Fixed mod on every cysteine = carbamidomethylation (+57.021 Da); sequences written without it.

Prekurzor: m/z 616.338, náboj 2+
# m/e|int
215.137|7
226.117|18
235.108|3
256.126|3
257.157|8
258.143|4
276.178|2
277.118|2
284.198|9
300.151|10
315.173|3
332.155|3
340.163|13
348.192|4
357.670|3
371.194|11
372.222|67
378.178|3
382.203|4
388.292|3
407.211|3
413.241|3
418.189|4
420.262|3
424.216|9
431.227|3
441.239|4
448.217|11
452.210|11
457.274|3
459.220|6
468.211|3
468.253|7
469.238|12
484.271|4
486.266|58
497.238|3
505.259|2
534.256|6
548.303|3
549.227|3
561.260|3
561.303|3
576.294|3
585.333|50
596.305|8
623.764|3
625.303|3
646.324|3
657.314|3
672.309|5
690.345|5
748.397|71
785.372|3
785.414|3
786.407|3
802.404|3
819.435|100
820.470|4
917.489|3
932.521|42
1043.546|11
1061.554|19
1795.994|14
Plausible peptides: {"GIELAYVNPQK": "99%"}
Chemical formula: C56H90N14O17
Share of listed intensity explained: 73%
Annotation: 372.22 [y3]; 486.27 [y4]; 585.33 [y5]; 748.40 [y6]; 819.44 [y7]; 932.52 [y8]; 1061.55 [y9]; 300.15 [b3]; 413.24 [b4]; 484.27 [b5]; 257.16 [y2-H2O]; 258.14 [y2-NH3]; 468.25 [y4-H2O]; 469.24 [y4-NH3]; 802.40 [y7-NH3]; 1043.55 [y9-H2O]; 226.12 [internal-PQ]; 235.11 [internal-AY]; 340.16 [internal-NPQ]; 348.19 [internal-LAY]; 448.22 [internal-AYVN]

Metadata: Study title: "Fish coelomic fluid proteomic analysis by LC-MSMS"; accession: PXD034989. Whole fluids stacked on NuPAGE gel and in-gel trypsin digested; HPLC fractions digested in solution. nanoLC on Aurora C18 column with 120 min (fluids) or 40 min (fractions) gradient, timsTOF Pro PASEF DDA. Proteins were subjected to digestion with trypsin. Spectrometer: timsTOF Pro.